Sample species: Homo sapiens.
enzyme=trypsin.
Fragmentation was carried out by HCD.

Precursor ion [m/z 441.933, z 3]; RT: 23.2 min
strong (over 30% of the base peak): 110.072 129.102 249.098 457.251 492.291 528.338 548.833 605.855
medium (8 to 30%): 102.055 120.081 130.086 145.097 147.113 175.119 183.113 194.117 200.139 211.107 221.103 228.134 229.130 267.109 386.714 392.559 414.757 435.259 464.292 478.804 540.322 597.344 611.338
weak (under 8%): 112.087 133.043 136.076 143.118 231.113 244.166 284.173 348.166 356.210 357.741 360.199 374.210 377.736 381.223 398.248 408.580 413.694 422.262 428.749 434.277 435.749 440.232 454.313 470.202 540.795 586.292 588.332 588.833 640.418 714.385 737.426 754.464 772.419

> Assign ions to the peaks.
[(102.055, "imm E"), (112.087, "imm R-NH3"), (175.119, "y1"), (200.139, "a2"), (211.107, "b2-NH3"), (228.134, "b2"), (229.130, "y4++"), (360.199, "y3"), (434.277, "b7++"), (435.749, "y7++"), (457.251, "y4"), (492.291, "y8++"), (540.322, "y9-NH3++"), (548.833, "y9++"), (586.292, "y5"), (597.344, "y10-NH3++"), (605.855, "y10++"), (714.385, "y6")]

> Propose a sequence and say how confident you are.
LNIIRKEPGQR
Match probability: 99%

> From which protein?
Transcription factor ETV6 (ETV6, P41212), residues 404 to 414.

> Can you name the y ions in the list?
y1, y3, y4, y5, y6, y7, y8, y9 and y10.